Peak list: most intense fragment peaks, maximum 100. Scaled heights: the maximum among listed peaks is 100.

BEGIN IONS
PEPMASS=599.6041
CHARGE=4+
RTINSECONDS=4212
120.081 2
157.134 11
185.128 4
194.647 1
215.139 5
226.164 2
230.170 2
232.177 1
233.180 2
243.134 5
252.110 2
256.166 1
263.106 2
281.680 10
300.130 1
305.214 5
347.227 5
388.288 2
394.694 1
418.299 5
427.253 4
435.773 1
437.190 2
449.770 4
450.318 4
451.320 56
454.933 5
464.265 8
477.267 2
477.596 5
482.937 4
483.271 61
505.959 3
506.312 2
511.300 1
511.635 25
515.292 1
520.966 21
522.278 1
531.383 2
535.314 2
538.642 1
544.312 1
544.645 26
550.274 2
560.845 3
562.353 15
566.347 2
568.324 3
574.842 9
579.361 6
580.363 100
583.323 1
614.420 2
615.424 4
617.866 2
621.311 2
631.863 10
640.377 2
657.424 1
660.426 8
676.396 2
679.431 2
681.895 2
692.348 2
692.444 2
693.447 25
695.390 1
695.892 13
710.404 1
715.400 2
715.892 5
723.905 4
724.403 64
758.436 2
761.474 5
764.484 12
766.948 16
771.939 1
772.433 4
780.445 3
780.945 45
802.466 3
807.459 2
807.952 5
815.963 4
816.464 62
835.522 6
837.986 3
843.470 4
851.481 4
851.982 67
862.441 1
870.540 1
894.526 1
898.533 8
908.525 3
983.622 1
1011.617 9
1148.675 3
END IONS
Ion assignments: 451.320 is y1, 226.164 is y1++, 580.363 is y2, 693.447 is y3, 347.227 is y3++, 764.484 is y4, 835.522 is y5, 418.299 is b1, 531.383 is b2, 660.426 is b3, 761.474 is b4, 898.533 is b5, 449.770 is b5++, 1011.617 is b6, 506.312 is b6++, 1148.675 is b7, 574.842 is b7++, 631.863 is b8++, 695.892 is b9++, 464.265 is b9+++, 724.403 is b10++, 483.271 is b10+++, 780.945 is b11++, 520.966 is b11+++, 816.464 is b12++, 544.645 is b12+++, 851.982 is b13++, 568.324 is b13+++, 908.525 is b14++, 562.353 is y2-H2O, 281.680 is y2-H2O++, 715.400 is b10-H2O++, 715.892 is b10-NH3++, 771.939 is b11-H2O++, 772.433 is b11-NH3++, 807.459 is b12-H2O++, 807.952 is b12-NH3++, 843.470 is b13-NH3++, 870.540 is a5, 983.622 is a6, 157.134 is int LA-CO, 185.128 is int LA, 215.139 is int LE-CO, 243.134 is int LE, 252.110 is int HN, 256.166 is int LAA, 300.130 is int NQG, 437.190 is int HNQG, 305.214 is cleaved tag
Peptide call: [TMTpro]-LLETHIHNQGLAAIEK[TMTpro] 0.99
Modified residues: a TMTpro tag on the N-terminus and a TMTpro tag on K16; Chemical formula: C95[13C]14H181N25[15N]4O30; Precursor error: -0.3 ppm; Explained intensity: 82%; Bond coverage: 15 of 15; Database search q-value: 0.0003

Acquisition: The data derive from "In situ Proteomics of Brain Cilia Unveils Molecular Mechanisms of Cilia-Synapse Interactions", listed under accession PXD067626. This one is from Mus musculus. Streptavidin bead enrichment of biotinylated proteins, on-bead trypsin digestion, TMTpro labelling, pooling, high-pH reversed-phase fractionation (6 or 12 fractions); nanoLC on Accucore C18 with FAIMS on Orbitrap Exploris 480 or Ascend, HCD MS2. Recorded for this sample: extract: streptavidin-enriched biotinylated proteins; fraction: fraction 7. Digested with trypsin. Method used for fragmentation: HCD.